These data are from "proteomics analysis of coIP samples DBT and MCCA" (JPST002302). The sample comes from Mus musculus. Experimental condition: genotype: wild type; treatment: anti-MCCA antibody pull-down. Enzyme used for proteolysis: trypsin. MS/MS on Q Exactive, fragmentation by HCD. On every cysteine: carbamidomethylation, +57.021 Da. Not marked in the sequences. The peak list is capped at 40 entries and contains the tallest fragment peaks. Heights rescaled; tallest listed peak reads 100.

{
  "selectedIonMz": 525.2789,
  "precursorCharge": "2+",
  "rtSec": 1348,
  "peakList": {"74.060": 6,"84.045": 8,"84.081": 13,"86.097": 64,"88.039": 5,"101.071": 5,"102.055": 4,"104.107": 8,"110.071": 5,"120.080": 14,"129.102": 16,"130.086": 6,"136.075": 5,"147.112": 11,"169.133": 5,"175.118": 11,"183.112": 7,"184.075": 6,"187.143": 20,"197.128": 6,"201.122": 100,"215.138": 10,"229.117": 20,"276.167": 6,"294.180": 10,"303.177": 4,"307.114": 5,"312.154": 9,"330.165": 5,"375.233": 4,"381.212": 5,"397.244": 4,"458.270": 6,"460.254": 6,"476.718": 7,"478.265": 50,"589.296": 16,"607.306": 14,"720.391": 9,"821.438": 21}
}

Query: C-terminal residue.
Lysine [K].

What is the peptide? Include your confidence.
DLTIQ[Deamidated]PSFK (prob. 0.99)

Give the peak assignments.
a2 at 201.122; imm L/I at 86.097; y4 at 478.265; y7 at 821.438; int. LT-CO at 187.143; b2 at 229.117; y5-H2O at 589.296; y1-H2O at 129.102; imm F at 120.080; y5 at 607.306; imm K-NH3 at 84.081; y1 at 147.112; y2 at 294.180; int. LT at 215.138; b3-H2O at 312.154; y6 at 720.391; int. LT-H2O at 197.128; y1-NH3 at 130.086; y4-H2O at 460.254; imm T at 74.060; b3 at 330.165; a1 at 88.039; y3 at 381.212

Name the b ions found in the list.
b2 and b3.

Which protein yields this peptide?
Titin (Ttn, A2ASS6), residues 26096 to 26104.